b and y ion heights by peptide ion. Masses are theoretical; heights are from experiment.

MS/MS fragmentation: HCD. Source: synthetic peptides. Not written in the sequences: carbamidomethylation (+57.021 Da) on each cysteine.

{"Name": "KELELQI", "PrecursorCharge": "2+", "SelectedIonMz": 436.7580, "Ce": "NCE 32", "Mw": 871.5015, "ions": [
  {"moz": 132.1019, "rel": 86, "annotation": "y1"},
  {"moz": 250.6394, "rel": 3, "annotation": "b4^2+"},
  {"moz": 258.1448, "rel": 27, "annotation": "b2"},
  {"moz": 260.1605, "rel": 7, "annotation": "y2"},
  {"moz": 371.2289, "rel": 40, "annotation": "b3"},
  {"moz": 373.2445, "rel": 4, "annotation": "y3"},
  {"moz": 500.2715, "rel": 100, "annotation": "b4"},
  {"moz": 613.3555, "rel": 90, "annotation": "b5"},
  {"moz": 741.4141, "rel": 28, "annotation": "b6"}
]}

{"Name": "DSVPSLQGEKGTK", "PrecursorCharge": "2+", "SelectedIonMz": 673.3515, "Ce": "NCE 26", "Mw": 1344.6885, "ions": [
  {"moz": 203.0663, "rel": 6, "annotation": "b2"},
  {"moz": 302.1347, "rel": 3, "annotation": "b3"},
  {"moz": 305.1819, "rel": 2, "annotation": "y3"},
  {"moz": 433.2769, "rel": 2, "annotation": "y4"},
  {"moz": 522.7878, "rel": 100, "annotation": "y10^2+"},
  {"moz": 572.3220, "rel": 8, "annotation": "y11^2+"},
  {"moz": 615.8381, "rel": 5, "annotation": "y12^2+"},
  {"moz": 619.3409, "rel": 5, "annotation": "y6"},
  {"moz": 747.3995, "rel": 5, "annotation": "y7"},
  {"moz": 860.4836, "rel": 3, "annotation": "y8"},
  {"moz": 947.5156, "rel": 4, "annotation": "y9"},
  {"moz": 1044.5684, "rel": 46, "annotation": "y10"}
]}

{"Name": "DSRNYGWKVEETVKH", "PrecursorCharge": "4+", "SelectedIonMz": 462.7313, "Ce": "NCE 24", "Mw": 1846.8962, "ions": [
  {"moz": 156.0768, "rel": 100, "annotation": "y1"},
  {"moz": 242.6475, "rel": 50, "annotation": "y4^2+"},
  {"moz": 383.2401, "rel": 17, "annotation": "y3"},
  {"moz": 421.2243, "rel": 33, "annotation": "y7^2+"},
  {"moz": 459.2383, "rel": 33, "annotation": "y11^3+"},
  {"moz": 473.2103, "rel": 33, "annotation": "b4"},
  {"moz": 484.2878, "rel": 33, "annotation": "y4"},
  {"moz": 485.2718, "rel": 50, "annotation": "y8^2+"},
  {"moz": 578.3115, "rel": 67, "annotation": "y9^2+"},
  {"moz": 606.8222, "rel": 50, "annotation": "y10^2+"},
  {"moz": 618.2938, "rel": 50, "annotation": "b10^2+"},
  {"moz": 682.8151, "rel": 33, "annotation": "b11^2+"},
  {"moz": 693.2951, "rel": 33, "annotation": "b6"},
  {"moz": 879.3744, "rel": 17, "annotation": "b7"}
]}

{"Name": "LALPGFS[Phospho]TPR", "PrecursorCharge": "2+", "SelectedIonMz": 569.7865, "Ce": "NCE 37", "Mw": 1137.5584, "ions": [
  {"moz": 175.1190, "rel": 50, "annotation": "y1"},
  {"moz": 185.1284, "rel": 100, "annotation": "b2"},
  {"moz": 272.1717, "rel": 26, "annotation": "y2"},
  {"moz": 298.2125, "rel": 3, "annotation": "b3"},
  {"moz": 373.2194, "rel": 17, "annotation": "y3"},
  {"moz": 395.2653, "rel": 7, "annotation": "b4"},
  {"moz": 421.1838, "rel": 70, "annotation": "y7^2+"},
  {"moz": 477.7259, "rel": 4, "annotation": "y8^2+"},
  {"moz": 841.3604, "rel": 22, "annotation": "y7"}
]}

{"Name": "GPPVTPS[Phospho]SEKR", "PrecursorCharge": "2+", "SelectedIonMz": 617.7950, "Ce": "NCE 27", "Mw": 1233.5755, "ions": [
  {"moz": 155.0815, "rel": 53, "annotation": "b2"},
  {"moz": 175.1190, "rel": 12, "annotation": "y1"},
  {"moz": 252.1343, "rel": 32, "annotation": "b3"},
  {"moz": 303.2139, "rel": 10, "annotation": "y2"},
  {"moz": 351.2027, "rel": 35, "annotation": "b4"},
  {"moz": 452.2504, "rel": 41, "annotation": "b5"},
  {"moz": 540.7579, "rel": 31, "annotation": "y9^2+"},
  {"moz": 589.2843, "rel": 16, "annotation": "y10^2+"},
  {"moz": 783.3397, "rel": 89, "annotation": "y6"},
  {"moz": 884.3873, "rel": 56, "annotation": "y7"},
  {"moz": 1080.5085, "rel": 100, "annotation": "y9"}
]}

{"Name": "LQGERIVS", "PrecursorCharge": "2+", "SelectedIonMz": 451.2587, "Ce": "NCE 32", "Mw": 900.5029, "ions": [
  {"moz": 106.0499, "rel": 4, "annotation": "y1"},
  {"moz": 205.1183, "rel": 2, "annotation": "y2"},
  {"moz": 242.1499, "rel": 10, "annotation": "b2"},
  {"moz": 292.6612, "rel": 2, "annotation": "b5^2+"},
  {"moz": 349.2032, "rel": 2, "annotation": "b6^2+"},
  {"moz": 394.7167, "rel": 2, "annotation": "y7^2+"},
  {"moz": 474.3035, "rel": 4, "annotation": "y4"},
  {"moz": 584.3151, "rel": 7, "annotation": "b5"},
  {"moz": 603.3461, "rel": 3, "annotation": "y5"},
  {"moz": 660.3675, "rel": 100, "annotation": "y6"},
  {"moz": 697.3992, "rel": 5, "annotation": "b6"},
  {"moz": 788.4261, "rel": 25, "annotation": "y7"}
]}

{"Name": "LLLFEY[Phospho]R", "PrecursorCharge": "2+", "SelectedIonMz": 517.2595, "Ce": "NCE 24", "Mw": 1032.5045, "ions": [
  {"moz": 175.1190, "rel": 4, "annotation": "y1"},
  {"moz": 227.1754, "rel": 59, "annotation": "b2"},
  {"moz": 340.2595, "rel": 13, "annotation": "b3"},
  {"moz": 404.1755, "rel": 27, "annotation": "y5^2+"},
  {"moz": 418.1486, "rel": 5, "annotation": "y2"},
  {"moz": 460.7175, "rel": 15, "annotation": "y6^2+"},
  {"moz": 547.1912, "rel": 17, "annotation": "y3"},
  {"moz": 694.2596, "rel": 62, "annotation": "y4"},
  {"moz": 807.3437, "rel": 100, "annotation": "y5"},
  {"moz": 920.4277, "rel": 9, "annotation": "y6"}
]}